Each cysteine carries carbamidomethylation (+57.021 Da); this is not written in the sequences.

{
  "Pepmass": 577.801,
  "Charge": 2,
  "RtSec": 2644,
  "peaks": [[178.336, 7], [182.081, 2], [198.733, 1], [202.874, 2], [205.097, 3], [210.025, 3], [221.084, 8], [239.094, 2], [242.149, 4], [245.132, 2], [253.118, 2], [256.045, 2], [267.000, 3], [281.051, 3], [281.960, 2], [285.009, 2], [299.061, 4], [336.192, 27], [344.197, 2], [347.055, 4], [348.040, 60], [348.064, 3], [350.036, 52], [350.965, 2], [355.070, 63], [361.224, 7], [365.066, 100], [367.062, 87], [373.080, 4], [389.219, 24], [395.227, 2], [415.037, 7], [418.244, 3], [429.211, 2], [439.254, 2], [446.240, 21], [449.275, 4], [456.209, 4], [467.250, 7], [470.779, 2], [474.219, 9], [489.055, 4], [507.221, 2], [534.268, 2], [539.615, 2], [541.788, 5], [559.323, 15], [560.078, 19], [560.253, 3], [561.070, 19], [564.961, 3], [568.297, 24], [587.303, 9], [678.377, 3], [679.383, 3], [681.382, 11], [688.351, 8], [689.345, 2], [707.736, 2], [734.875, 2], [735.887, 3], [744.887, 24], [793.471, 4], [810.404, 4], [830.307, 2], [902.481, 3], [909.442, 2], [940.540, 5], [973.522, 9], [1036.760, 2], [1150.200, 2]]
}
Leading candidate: SESGLLTTIAY
How sure: likely
Could also be: none
Observed mass: 1153.587 Da
Identified fragments: {"182.08": "y1 +Y", "253.12": "y2 +A", "467.25": "y4 +TI", "568.30": "y5 +T", "681.38": "y6 +L", "474.22": "b5", "587.30": "b6 +L", "688.35": "b7 +T", "902.48": "b9 +TI", "973.52": "b10 +A", "456.21": "b5-H2O"}

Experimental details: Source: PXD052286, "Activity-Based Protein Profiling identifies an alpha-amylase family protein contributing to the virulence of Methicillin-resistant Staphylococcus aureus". Origin (species): Staphylococcus aureus. Recorded for this sample: strain: USA300 JE2; material: cells; medium: tryptic soy agar with 100 mM MgCl2; time: 24 h growth; extract: streptavidin enrichment of probe-labelled proteins. The peptides result from digestion with trypsin. The measurements used LTQ Orbitrap as the mass spectrometer and CID for fragmentation.